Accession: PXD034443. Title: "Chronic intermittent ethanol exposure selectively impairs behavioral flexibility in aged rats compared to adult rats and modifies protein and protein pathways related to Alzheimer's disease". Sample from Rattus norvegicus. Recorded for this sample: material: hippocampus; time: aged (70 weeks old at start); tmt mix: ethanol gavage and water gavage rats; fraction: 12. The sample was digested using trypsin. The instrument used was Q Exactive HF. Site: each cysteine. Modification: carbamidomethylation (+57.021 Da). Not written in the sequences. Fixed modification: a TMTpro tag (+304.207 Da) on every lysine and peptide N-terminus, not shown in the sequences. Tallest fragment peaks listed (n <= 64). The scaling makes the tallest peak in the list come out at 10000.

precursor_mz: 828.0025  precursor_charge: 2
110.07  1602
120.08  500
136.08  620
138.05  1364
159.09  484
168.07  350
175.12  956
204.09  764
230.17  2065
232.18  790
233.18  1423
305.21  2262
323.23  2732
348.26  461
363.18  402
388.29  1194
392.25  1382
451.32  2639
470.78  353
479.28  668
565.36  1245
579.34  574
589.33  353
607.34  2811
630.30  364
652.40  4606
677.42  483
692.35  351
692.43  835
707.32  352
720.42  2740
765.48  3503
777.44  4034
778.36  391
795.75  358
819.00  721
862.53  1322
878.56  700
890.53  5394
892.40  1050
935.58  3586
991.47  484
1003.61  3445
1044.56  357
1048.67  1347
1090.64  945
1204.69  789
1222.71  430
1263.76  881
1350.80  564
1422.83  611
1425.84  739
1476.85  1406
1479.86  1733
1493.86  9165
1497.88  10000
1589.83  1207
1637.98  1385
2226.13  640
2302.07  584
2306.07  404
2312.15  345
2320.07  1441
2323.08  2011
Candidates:
1. SSQLGIISNK, 0.99
Modifications: only the fixed ones
Molecular formula: C60[13C]14H129N15[15N]4O22
Theoretical neutral mass: 1653.9911 Da
Error: -0.4 ppm
Observed mass: 1653.990 Da
Residues the ladder does not order: none
Peak identities:
305.21,intact tag
392.25,b1
451.32,y1
479.28,b2
565.36,y2
579.34,a3
589.33,b3-H2O
607.34,b3
652.40,y3
692.43,a4
720.42,b4
765.48,y4
777.44,b5
819.00,precursor-H2O^2
862.53,a6
878.56,y5
890.53,b6
935.58,y6
1003.61,b7
1048.67,y7
1090.64,b8
1204.69,b9
1263.76,y9